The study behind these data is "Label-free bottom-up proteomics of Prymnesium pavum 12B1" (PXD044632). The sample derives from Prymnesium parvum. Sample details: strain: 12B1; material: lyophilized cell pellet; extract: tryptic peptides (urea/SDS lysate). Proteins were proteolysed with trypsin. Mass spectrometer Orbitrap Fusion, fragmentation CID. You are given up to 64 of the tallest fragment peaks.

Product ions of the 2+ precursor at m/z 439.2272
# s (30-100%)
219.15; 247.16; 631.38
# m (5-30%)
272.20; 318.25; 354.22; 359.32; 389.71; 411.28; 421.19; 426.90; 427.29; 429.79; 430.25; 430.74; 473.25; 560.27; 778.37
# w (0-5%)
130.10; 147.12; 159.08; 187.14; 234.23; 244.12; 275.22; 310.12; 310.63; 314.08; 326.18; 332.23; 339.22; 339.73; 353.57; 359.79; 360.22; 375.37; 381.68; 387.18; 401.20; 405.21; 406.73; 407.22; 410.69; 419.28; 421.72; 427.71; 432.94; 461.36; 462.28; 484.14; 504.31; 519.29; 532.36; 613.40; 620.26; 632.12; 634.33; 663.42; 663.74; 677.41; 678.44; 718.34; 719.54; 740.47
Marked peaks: 473.25 [y4]; 560.27 [y5]; 778.37 [y7]; 389.71 [y7^2+]; 405.21 [b4]; 219.15 [a2]
Putative IDs:
1. VFASNSPR - 90%
Calculated monoisotopic mass: 876.4454 Da; Matched intensity: 18%; Bonds covered: 3 of 7; From protein: Solute carrier family 5 member 8 (AB1Y20_003978, A0AB34J891); Position in protein: 480-487; Species: Prymnesium parvum; Precursor neutral mass: 876.440 Da